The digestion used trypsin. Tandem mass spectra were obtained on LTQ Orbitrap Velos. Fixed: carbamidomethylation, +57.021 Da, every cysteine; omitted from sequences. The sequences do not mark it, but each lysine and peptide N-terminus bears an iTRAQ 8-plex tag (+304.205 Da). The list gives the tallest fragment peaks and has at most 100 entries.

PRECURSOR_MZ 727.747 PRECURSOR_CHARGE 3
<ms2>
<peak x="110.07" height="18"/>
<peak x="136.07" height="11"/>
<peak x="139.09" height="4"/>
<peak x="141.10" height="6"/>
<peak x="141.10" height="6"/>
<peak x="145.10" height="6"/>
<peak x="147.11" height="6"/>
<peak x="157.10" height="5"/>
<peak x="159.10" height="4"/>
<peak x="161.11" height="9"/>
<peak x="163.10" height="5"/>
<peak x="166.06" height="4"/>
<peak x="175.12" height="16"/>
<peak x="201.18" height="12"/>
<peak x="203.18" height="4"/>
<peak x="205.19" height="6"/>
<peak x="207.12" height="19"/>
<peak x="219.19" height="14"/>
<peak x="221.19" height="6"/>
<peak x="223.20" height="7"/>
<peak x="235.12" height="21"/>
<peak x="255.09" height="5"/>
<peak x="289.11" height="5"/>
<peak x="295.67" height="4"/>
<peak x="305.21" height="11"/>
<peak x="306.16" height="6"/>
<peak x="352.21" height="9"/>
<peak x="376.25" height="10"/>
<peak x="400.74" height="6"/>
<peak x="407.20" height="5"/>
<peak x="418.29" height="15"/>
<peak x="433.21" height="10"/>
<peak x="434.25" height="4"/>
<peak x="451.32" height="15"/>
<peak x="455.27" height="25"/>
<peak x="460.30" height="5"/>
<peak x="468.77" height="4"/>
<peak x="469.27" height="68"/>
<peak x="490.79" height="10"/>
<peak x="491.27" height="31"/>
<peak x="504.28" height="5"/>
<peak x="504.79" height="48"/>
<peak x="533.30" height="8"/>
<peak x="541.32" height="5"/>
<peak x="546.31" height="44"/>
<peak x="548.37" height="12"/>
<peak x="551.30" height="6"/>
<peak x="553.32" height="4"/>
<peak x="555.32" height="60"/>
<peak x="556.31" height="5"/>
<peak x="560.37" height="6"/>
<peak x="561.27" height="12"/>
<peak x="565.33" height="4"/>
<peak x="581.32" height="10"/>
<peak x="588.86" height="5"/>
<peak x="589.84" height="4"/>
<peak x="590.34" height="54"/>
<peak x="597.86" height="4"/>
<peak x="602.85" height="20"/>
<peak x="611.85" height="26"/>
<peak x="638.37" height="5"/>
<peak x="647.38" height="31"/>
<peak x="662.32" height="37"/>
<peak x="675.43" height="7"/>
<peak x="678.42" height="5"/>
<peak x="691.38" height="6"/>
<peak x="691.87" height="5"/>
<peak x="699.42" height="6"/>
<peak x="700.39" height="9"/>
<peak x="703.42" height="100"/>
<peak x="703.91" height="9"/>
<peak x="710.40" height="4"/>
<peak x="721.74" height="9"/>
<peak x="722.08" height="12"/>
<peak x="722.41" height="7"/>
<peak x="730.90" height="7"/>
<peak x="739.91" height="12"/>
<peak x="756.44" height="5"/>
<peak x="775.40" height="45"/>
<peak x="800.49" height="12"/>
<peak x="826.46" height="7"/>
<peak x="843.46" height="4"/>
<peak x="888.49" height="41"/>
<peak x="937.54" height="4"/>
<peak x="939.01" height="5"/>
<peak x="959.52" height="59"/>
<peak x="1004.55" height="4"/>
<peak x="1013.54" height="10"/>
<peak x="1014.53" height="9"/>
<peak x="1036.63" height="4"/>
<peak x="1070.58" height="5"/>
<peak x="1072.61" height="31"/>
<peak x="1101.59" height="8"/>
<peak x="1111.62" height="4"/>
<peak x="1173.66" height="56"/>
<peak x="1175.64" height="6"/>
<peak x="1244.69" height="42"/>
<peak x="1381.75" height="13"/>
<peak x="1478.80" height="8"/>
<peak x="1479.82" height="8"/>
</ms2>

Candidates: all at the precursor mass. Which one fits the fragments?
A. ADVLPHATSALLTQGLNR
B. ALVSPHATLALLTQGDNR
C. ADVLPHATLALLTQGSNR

Option: C; peptide: ADVLPHATLALLTQGSNR. The matched b and y ions number 17 for A, 7 for B and 26 for C.

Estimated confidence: high, 99%
Fragment assignments: b4 at 703.42, b6^2 at 469.27, b8^2 at 555.32, y9 at 959.52, y11 at 1173.66, b3 at 590.34, b7^2 at 504.79, y7 at 775.40, b8-H2O^2 at 546.31, y12 at 1244.69, y8 at 888.49, y6 at 662.32, b2 at 491.27, b10^2 at 647.38, y10 at 1072.61, b9^2 at 611.85, int PH at 235.12, b9-H2O^2 at 602.85, int PH-CO at 207.12, immonium H at 110.07, y1 at 175.12, y13 at 1381.75, y14^2 at 739.91, y5 at 561.27, b5 at 800.49, intact tag at 305.21, y4 at 433.21, b1 at 376.25, b11^2 at 703.91, prec-H2O^3 at 721.74, y14 at 1478.80, y14-H2O^2 at 730.90, a4 at 675.43, int PHA at 306.16, y13^2 at 691.38, b10-H2O^2 at 638.37, int PHAT at 407.20, b6 at 937.54